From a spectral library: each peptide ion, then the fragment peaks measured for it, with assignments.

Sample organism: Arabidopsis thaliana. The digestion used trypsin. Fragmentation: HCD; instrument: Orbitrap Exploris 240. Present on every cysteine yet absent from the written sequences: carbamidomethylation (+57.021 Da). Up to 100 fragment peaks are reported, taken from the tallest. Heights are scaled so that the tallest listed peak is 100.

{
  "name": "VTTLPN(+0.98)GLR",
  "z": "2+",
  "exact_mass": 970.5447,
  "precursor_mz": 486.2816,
  "peakList": [[200.140,100],[228.135,58],[557.305,40,"y5"],[285.157,30],[173.129,22,"a2"],[201.124,17,"b2"],[132.102,16],[356.194,15],[771.448,14,"y7"],[284.161,14,"b3-H2O"],[183.113,12,"b2-H2O"],[345.225,11,"y3"],[136.076,10],[175.120,10,"y1"],[110.072,9],[129.103,9],[266.151,9],[120.081,8],[260.161,8],[147.113,7],[223.108,7],[383.230,7],[279.157,7,"y5++"],[460.252,6,"y4"],[770.354,6],[155.118,6],[130.086,6],[129.066,5],[185.092,5],[128.107,5],[187.145,5],[270.147,5],[242.151,4],[268.130,4],[872.489,4,"y8"],[197.129,4],[203.140,4],[215.140,3],[720.372,3],[629.381,3],[211.108,3],[633.337,3],[229.119,3],[328.200,2,"y3-NH3"],[615.382,2],[373.245,2],[539.293,2],[174.129,2],[226.598,2],[404.197,2],[540.281,2,"y5-NH3"],[169.134,2],[453.212,2],[670.392,2,"y6"],[171.113,2],[552.276,2],[141.103,2],[339.170,2],[283.145,2],[469.278,2],[213.088,2],[536.287,2],[260.198,2],[252.135,2],[251.103,2],[130.099,2],[198.126,2],[298.180,2],[317.173,2],[351.240,2],[429.248,2],[357.178,2],[759.428,2],[191.085,2],[373.175,1],[355.164,1],[143.118,1],[130.065,1],[240.135,1],[244.167,1],[226.120,1],[683.337,1],[579.843,1],[199.181,1],[200.179,1],[397.242,1,"b4-H2O"],[158.093,1,"y1-NH3"],[280.166,1],[565.846,1],[137.073,1],[199.108,1],[219.081,1],[252.172,1],[744.369,1],[121.078,1],[258.146,1],[418.738,1],[311.172,1],[302.172,1,"b3"],[290.147,1]]
}
ID confidence: 0.99

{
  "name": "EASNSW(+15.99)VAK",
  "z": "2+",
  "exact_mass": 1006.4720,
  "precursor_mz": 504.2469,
  "peakList": [[147.113,100,"y1"],[155.082,89],[136.076,82],[173.093,82,"a2"],[129.103,80,"y1-H2O"],[218.151,78,"y2"],[807.405,69,"y7"],[677.283,59],[606.326,54,"y5"],[130.087,51,"y1-NH3"],[183.077,47,"b2-H2O"],[137.073,46],[676.282,37],[317.220,36,"y3"],[790.373,31,"y7-NH3"],[779.363,31],[893.412,28],[202.083,27],[175.087,25],[550.251,23],[149.046,22],[549.257,21],[680.274,19],[434.229,19],[703.343,18,"y6-NH3"],[778.372,18],[656.284,18],[201.088,18,"b2"],[321.122,17],[175.120,17],[556.228,16],[226.594,16],[720.371,15,"y6"],[282.053,15],[344.166,15],[345.160,14],[557.224,14],[519.292,14,"y4"],[675.291,14],[300.063,13],[110.072,13],[270.110,12,"b3-H2O"],[157.061,12],[453.173,12],[281.053,12],[290.115,12],[294.183,12],[416.039,12],[295.146,12],[435.227,12],[200.140,11,"y2-H2O"],[719.288,11],[395.199,11,"y7-H2O++"],[655.286,10],[663.335,10],[139.051,10],[548.252,10],[244.168,10],[638.226,9],[231.149,9],[878.446,9,"y8"],[120.081,9],[296.145,9],[555.226,9],[388.211,9],[389.184,9,"internal SW(+15.99)V"],[662.346,8],[471.186,8,"b5-H2O"],[386.686,8],[493.228,8],[362.193,8],[718.313,8],[895.398,8],[361.193,8],[373.180,8],[184.111,8],[272.104,8],[159.076,8],[343.176,8],[229.133,8],[436.224,7],[610.224,7],[395.692,7,"y7-NH3++"],[131.096,7],[294.147,7],[789.388,7,"y7-H2O"],[130.099,7],[562.248,7],[299.061,7],[407.175,7],[201.124,7,"y2-NH3"],[232.146,7],[183.113,7],[382.189,7],[806.396,7],[384.157,6,"b4-H2O"],[148.111,6],[777.370,6],[211.145,6],[474.162,6]]
}
ID confidence: 0.90

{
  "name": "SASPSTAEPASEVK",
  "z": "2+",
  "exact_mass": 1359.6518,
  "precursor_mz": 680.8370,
  "peakList": [[398.241,100],[630.348,8,"y6"],[511.323,7],[558.288,7,"y11++"],[270.148,6],[226.606,5],[1018.513,5,"y10"],[226.575,5],[1115.568,5,"y11"],[380.232,5],[301.190,4],[159.077,4,"b2"],[185.094,4],[931.487,4,"y9"],[129.103,3,"y1-H2O"],[131.083,3,"a2"],[338.212,3],[830.431,3,"y8"],[381.250,3],[759.394,3,"y7"],[1019.534,3],[147.114,2,"y1"],[268.167,2],[157.098,2],[171.115,2],[398.180,2],[1116.589,2],[246.111,2,"b3"],[246.184,2,"y2"],[592.797,1,"y12-H2O++"],[202.586,1]]
}
ID confidence: 0.99